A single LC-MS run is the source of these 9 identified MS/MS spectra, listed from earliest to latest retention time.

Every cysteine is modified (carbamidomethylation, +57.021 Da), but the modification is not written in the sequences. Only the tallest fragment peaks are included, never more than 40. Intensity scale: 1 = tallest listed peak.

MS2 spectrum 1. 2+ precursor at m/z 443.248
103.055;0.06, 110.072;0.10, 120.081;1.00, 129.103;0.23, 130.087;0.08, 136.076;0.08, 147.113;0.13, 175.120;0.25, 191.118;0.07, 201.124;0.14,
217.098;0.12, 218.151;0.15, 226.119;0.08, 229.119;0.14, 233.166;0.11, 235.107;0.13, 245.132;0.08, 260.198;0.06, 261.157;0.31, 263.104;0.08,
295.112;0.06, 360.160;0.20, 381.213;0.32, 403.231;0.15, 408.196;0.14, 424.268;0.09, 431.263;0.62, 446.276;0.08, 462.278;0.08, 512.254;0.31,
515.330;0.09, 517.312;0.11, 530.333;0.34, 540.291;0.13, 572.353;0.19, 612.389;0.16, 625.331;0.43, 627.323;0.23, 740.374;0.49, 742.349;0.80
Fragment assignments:
* 431.26 = y4
* 530.33 = y5
* 261.16 = y2
* 512.25 = b5
* 129.10 = y1-H2O
* 147.11 = y1
* 130.09 = y1-NH3
First choice: [-17.0265]-QMIVGINK
Confidence: 99%
Likely interfering peptide: DKDGDSFFIDSHIDR/4 at m/z 442.46, with y1 175.12, y3 403.23, y4 540.29, y5 627.32, y6 742.35

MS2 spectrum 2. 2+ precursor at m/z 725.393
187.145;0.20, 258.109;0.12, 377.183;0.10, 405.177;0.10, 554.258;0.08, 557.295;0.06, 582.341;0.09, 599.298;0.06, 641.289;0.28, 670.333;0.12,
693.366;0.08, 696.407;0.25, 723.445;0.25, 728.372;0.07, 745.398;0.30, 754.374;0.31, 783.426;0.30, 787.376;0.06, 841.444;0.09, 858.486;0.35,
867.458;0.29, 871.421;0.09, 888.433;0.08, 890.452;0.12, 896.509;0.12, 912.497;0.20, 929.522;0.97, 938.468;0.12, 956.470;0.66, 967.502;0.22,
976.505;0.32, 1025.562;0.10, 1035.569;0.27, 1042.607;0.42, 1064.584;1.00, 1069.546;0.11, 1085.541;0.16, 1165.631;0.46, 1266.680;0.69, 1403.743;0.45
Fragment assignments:
* 754.37 = b7
* 783.43 = y7
* 696.41 = y6
* 896.51 = y8
* 1025.56 = y9-H2O
* 554.26 = b5
First choice: VSYGFLSPPQLNK
Confidence: 90%

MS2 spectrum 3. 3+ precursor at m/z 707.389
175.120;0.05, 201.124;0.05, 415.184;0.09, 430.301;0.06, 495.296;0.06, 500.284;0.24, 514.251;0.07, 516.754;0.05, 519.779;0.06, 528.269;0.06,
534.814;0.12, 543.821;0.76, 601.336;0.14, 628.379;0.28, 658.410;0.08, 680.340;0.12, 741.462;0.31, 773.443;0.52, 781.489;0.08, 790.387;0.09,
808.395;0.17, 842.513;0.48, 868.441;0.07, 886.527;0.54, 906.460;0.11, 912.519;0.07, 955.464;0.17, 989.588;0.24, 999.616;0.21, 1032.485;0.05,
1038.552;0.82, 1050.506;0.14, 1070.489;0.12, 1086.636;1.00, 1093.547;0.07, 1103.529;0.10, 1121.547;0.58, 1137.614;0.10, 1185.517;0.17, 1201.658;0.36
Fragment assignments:
* 1121.55 = b12
* 886.53 = y8
* 773.44 = y7
* 999.62 = y9
* 1050.51 = b11
* 906.46 = b9
* 1103.53 = b12-H2O
* 415.18 = internal-DEVA
* 658.41 = y6
* 1093.55 = a12
* 430.30 = y4
* 516.75 = b11-H2O(2+)
* 1032.49 = b11-H2O
First choice: KSSVTTTSNSGALLDEVAVLK
Confidence: 90%

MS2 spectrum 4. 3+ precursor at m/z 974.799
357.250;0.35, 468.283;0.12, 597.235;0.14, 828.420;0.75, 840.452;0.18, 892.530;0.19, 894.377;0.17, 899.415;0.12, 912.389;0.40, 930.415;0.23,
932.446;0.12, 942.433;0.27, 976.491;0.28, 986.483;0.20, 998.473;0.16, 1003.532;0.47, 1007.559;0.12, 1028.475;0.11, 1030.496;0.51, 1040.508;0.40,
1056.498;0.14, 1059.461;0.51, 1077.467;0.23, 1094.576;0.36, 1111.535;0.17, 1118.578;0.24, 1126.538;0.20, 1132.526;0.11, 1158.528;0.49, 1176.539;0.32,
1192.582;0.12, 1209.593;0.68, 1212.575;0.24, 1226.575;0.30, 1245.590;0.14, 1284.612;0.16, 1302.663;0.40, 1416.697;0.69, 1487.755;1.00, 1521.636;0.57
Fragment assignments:
* 1487.76 = y13
* 1416.70 = y12
* 1059.46 = b10-H2O
* 1158.53 = b11-H2O
* 1003.53 = y8
* 912.39 = b9-H2O
* 1302.66 = y11
* 1176.54 = b11
* 1212.58 = y22(2+)
* 1077.47 = b10
* 930.42 = b9
* 986.48 = y8-NH3
* 840.45 = y7
* 597.24 = b5-NH3
First choice: QPLCDASGTFVCVANGEIYNHVELTK
Confidence: 90%

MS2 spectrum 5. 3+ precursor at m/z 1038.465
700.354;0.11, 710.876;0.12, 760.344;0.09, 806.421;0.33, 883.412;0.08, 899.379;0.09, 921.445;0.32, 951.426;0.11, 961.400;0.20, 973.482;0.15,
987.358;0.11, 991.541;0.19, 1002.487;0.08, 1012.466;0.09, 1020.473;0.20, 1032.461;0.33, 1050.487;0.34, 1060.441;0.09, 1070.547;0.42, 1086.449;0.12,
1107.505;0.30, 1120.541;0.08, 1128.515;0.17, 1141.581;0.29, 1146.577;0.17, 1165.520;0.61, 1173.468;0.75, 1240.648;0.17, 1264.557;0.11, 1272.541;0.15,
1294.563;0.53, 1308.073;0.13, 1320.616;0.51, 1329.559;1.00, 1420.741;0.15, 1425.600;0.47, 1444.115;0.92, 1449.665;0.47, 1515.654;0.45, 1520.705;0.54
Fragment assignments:
* 1444.12 = y25(2+)
* 1165.52 = y10
* 1294.56 = y11
* 1425.60 = y12
* 1050.49 = y9
* 806.42 = y7
* 1032.46 = b18(2+)
* 921.45 = y8
* 1308.07 = y22(2+)
* 1264.56 = y21(2+)
First choice: ILSANSETSFHVECLMEDEDCSGLLTR
Confidence: 90%

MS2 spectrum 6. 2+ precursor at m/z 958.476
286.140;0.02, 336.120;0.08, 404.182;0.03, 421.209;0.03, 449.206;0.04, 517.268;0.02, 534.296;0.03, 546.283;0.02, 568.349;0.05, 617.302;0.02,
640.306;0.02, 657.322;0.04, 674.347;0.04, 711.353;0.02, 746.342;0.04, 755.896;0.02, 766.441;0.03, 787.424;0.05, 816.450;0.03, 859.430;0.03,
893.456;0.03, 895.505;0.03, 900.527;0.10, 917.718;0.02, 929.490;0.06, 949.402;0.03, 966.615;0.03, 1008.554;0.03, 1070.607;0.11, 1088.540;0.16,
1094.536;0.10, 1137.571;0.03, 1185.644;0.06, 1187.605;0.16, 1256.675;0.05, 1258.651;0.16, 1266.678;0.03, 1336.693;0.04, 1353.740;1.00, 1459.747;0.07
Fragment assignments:
* 1258.65 = y11
* 1187.61 = y10
* 1088.54 = y9
* 746.34 = y6
* 859.43 = y7
* 617.30 = y5
* 711.35 = b7-H2O
* 640.31 = b6-H2O
First choice: EAWASLAVQTLEAQNER
Confidence: 90%

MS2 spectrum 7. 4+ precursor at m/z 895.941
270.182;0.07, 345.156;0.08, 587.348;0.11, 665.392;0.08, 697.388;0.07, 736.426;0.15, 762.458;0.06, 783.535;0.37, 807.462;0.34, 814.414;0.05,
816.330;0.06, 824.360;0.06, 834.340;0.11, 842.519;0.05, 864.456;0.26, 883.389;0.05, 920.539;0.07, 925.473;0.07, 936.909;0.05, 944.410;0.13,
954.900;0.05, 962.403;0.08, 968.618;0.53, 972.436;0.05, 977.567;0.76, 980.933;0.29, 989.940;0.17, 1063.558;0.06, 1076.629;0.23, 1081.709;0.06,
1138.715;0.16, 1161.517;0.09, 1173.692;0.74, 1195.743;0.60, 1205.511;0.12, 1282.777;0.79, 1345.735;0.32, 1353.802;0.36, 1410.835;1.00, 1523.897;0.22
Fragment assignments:
* 977.57 = y9
* 1173.69 = y11
* 807.46 = y7
* 980.93 = b18-H2O(2+)
* 1076.63 = y10
* 989.94 = b18(2+)
* 736.43 = y6
* 944.41 = b8-H2O
* 587.35 = y11(2+)
* 834.34 = b7
* 962.40 = b8
* 665.39 = y5
* 270.18 = internal-VGL
* 920.54 = y8
* 816.33 = b7-H2O
First choice: ESGYM[+15.9949]HIQCTKPDTVGSALNDSPVGLAAYILEK
Confidence: 90%

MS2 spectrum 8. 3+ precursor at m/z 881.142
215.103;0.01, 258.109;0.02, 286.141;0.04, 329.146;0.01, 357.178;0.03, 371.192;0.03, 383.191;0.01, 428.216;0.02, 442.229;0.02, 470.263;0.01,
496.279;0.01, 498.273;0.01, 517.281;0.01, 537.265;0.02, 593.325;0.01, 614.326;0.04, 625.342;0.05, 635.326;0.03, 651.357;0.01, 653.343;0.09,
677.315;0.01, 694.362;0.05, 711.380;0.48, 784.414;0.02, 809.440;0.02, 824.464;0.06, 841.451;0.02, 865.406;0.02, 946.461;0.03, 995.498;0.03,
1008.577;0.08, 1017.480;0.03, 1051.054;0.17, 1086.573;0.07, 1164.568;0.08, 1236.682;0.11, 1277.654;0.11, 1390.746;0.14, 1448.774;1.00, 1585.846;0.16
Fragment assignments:
* 1448.77 = y14
* 711.38 = y7
* 1051.05 = y20(2+)
* 1585.85 = y15
* 1236.68 = y12
* 653.34 = internal-PLFASH
* 1008.58 = y10
* 1086.57 = y21(2+)
* 824.46 = y8
* 694.36 = y7-NH3
* 614.33 = y6
* 286.14 = b3
* 371.19 = internal-DAAL
* 357.18 = b4
* 784.41 = y15-H2O(2+)
* 258.11 = internal-DAA
* 537.27 = internal-PPGLGD
* 215.10 = b2
* 517.28 = y5
* 470.26 = b5
* 496.28 = y10-NH3(2+)
First choice: VDAALAPLFASHPDVEALIPPGLGDR
Confidence: 99%

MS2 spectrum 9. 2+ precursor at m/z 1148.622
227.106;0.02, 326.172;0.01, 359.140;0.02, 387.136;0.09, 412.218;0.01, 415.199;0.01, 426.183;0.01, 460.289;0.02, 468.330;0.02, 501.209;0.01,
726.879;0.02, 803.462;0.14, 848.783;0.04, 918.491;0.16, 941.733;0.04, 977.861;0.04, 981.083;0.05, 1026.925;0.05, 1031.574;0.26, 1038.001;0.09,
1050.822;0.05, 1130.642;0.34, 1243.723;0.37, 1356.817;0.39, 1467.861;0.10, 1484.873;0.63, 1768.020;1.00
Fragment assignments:
* 1768.02 = y16
* 1484.87 = y13
* 1356.82 = y12
* 1243.72 = y11
* 1130.64 = y10
* 1031.57 = y9
* 918.49 = y8
* 803.46 = y7
* 387.14 = internal-PEC
* 460.29 = y4
* 412.22 = internal-PSVQ
First choice: AAPECPSVQLLVIDTLEATLR
Confidence: 90%

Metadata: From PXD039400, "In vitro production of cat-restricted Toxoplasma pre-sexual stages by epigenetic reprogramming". The study's record names Homo sapiens and Toxoplasma gondii RH. Recorded for this sample: strain: RH AP2XII-1 mAID / AP2XI-2 mAID; material: infected human foreskin fibroblast cells; genotype: AP2XII-1 and AP2XI-2 conditional double knockdown (auxin-inducible degron); treatment: indole-3-acetic acid (AP2 depletion); time: 48 h; medium: DMEM with 10% fetal bovine serum. The protease used was trypsin. Acquisition instrument: Q Exactive HF.